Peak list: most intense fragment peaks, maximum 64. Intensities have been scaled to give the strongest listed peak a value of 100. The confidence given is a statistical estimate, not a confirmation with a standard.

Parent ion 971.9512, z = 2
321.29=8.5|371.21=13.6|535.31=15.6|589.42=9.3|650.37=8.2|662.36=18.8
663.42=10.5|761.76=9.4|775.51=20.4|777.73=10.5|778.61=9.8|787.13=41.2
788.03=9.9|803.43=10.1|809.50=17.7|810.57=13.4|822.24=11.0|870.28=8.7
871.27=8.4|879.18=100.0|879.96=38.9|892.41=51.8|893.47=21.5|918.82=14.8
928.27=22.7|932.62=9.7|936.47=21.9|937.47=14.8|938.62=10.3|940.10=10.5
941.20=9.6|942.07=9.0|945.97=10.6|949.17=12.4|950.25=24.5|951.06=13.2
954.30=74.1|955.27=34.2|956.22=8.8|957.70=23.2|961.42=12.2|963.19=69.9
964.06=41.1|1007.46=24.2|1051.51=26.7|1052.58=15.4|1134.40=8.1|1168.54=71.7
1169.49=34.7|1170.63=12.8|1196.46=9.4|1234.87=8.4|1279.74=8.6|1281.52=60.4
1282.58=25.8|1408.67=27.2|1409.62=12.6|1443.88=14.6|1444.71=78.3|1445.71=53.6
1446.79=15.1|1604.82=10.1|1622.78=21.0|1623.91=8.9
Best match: ADLAKYIC(+57.02)DN(+0.98)QDTISSK
Confidence in the match: tentative
Alternatives: ADLAKYIC(+57.02)DNQ(+0.98)DTISSK (speculative)
The peaks do not settle the modification site.
Neutral mass: 1941.888 Da
Ions assigned, taking the likeliest candidate:
321.29=8.5 <y3>|371.21=13.6 <b4>|535.31=15.6 <y5>|589.42=9.3 <?>|650.37=8.2 <y6>|662.36=18.8 <b6>
663.42=10.5 <b6 13C>|761.76=9.4 <?>|775.51=20.4 <b7>|777.73=10.5 <?>|778.61=9.8 <?>|787.13=41.2 <y13++>
788.03=9.9 <?>|803.43=10.1 <?>|809.50=17.7 <?>|810.57=13.4 <?>|822.24=11.0 <?>|870.28=8.7 <?>
871.27=8.4 <?>|879.18=100.0 <y15++>|879.96=38.9 <?>|892.41=51.8 <?>|893.47=21.5 <y8>|918.82=14.8 <?>
928.27=22.7 <?>|932.62=9.7 <?>|936.47=21.9 <y16++>|937.47=14.8 <?>|938.62=10.3 <?>|940.10=10.5 <?>
941.20=9.6 <?>|942.07=9.0 <?>|945.97=10.6 <?>|949.17=12.4 <?>|950.25=24.5 <?>|951.06=13.2 <?>
954.30=74.1 <?>|955.27=34.2 <?>|956.22=8.8 <?>|957.70=23.2 <?>|961.42=12.2 <?>|963.19=69.9 <parent-H2O++>
964.06=41.1 <?>|1007.46=24.2 <?>|1051.51=26.7 <?>|1052.58=15.4 <?>|1134.40=8.1 <?>|1168.54=71.7 <y10>
1169.49=34.7 <y10 13C>|1170.63=12.8 <?>|1196.46=9.4 <?>|1234.87=8.4 <?>|1279.74=8.6 <?>|1281.52=60.4 <y11>
1282.58=25.8 <y11 13C>|1408.67=27.2 <b12>|1409.62=12.6 <b12 13C>|1443.88=14.6 <?>|1444.71=78.3 <y12>|1445.71=53.6 <y12 13C>
1446.79=15.1 <?>|1604.82=10.1 <b14-H2O>|1622.78=21.0 <b14>|1623.91=8.9 <b14 13C>

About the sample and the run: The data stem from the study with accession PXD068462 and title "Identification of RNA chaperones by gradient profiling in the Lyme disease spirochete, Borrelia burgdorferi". The sample originates from Borreliella burgdorferi. Recorded for this sample: run type: fraction series; strain: B31-5A4; material: cell lysate; medium: BSK-II medium; extract: glycerol gradient 10-40% fraction; fraction: fraction 5. Digestion enzyme: trypsin. Spectra were recorded on LTQ Orbitrap Velos using CID fragmentation. Low-resolution MS/MS; allow 0.5 m/z on fragment masses.